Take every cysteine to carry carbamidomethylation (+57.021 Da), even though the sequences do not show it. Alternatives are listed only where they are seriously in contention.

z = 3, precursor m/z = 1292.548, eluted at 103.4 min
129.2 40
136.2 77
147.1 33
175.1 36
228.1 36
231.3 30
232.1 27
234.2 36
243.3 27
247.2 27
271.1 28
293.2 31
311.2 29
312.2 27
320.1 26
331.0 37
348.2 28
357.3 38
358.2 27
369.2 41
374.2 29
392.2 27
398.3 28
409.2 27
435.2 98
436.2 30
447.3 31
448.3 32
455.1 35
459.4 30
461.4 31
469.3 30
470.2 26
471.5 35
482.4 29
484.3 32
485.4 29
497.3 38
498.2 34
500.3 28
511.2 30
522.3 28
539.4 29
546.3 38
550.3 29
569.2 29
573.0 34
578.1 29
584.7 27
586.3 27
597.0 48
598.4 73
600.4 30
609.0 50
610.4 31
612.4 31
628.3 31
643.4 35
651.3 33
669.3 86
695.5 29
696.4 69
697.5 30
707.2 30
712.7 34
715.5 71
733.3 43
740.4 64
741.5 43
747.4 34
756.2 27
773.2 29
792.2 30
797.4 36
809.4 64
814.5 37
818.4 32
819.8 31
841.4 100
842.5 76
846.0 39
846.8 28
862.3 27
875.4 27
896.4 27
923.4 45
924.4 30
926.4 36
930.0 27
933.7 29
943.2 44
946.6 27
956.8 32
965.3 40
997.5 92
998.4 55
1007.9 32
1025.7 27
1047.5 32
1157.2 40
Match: NQDNHSINSQN[+0.9840]GDGVGYTM[+15.9949]AYEFDGFGVTAAYSNSK (0.55); else NQDNHSIN[+0.9840]SQNGDGVGYTM[+15.9949]AYEFDGFGVTAAYSNSK (0.10)
Neutral mass: 3874.622 Da
Fragment annotation (top candidate): 136.2 -> imm(Y), 147.1 -> y1, 234.2 -> y2, 243.3 -> b2, 348.2 -> y3, 435.2 -> y4, 436.2 -> y4 M+1, 598.4 -> y5, 669.3 -> y6, 740.4 -> y7, 809.4 -> b7, 841.4 -> y8, 923.4 -> b8, 924.4 -> b8 M+1, 997.5 -> y10, 998.4 -> y10 M+1, 1025.7 -> b19^2

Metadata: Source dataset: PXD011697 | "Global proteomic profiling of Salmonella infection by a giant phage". Sample details: organism: Salmonella enterica serovar Typhimurium; material: cells; medium: M9CA medium with glucose. Cleaved with trypsin. Spectrometer: Orbitrap Fusion Lumos. Expect fragment mass errors of up to 0.5 m/z.